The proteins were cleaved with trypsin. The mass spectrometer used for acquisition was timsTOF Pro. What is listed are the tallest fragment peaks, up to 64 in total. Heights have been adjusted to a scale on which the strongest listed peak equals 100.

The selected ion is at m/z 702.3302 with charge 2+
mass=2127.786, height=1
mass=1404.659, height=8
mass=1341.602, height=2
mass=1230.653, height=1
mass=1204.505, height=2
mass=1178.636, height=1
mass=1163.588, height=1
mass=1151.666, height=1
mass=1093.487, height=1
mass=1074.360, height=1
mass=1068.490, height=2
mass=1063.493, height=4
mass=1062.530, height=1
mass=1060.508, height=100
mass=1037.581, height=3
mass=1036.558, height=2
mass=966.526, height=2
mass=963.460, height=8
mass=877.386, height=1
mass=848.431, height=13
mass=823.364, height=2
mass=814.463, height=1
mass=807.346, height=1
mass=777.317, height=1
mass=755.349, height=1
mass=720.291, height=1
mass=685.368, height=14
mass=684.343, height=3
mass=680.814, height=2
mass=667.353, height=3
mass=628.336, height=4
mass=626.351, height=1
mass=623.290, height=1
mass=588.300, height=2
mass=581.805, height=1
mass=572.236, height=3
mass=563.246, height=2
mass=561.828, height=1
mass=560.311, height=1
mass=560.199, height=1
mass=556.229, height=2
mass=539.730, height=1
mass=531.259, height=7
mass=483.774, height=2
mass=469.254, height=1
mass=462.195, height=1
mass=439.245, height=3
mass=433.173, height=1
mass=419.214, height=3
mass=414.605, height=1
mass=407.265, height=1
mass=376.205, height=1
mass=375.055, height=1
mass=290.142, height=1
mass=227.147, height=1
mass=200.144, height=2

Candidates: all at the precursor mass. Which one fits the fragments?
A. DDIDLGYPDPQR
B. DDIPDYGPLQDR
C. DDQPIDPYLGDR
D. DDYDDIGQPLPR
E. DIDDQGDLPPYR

DDIPDYGPLQDR (B). Matched b and y ions by option: 1 for A, 5 for B, 1 for C, 0 for D and 1 for E.

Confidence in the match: 99%
Interpreted peaks: int. PDYG 433.17; b5 556.23; y6-H2O 667.35; y6 685.37; y7 848.43; y8 963.46; y9 1060.51